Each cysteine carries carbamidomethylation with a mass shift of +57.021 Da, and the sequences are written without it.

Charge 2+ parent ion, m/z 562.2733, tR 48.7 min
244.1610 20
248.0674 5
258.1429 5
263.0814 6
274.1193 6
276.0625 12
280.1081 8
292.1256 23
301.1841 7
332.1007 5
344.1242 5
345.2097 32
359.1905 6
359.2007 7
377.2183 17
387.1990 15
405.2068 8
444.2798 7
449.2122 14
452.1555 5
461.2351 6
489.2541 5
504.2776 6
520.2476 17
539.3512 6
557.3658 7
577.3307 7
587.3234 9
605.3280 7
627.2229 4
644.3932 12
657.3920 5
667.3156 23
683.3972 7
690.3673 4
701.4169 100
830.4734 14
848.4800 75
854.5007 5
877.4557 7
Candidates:
1) DCFGSLVTPK (confidence 99%)
Molecular formula: C49H78N12O16S
Calculated mass: 1122.5379 Da
Intensity explained: 63%
Protein: C3/C5 convertase (LOC116064868, A0A8C9YEC5)
Order not shown by the fragments: D1-C2, P9-K10
Identified fragments: 701.4169 y7 | 848.4800 y8 | 345.2097 y3 | 292.1256 FGS internal | 244.1610 y2 | 830.4734 y8-H2O | 644.3932 y6 | 276.0625 b2 | 405.2068 FGSL internal | 557.3658 y5 | 444.2798 y4 | 683.3972 y7-H2O | 539.3512 y5-H2O | 258.1429 GSL internal | 452.1555 CFGS internal | 248.0674 a2

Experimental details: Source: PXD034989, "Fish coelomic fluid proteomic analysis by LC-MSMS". The proteins underwent trypsin digestion. MS/MS acquired on timsTOF Pro.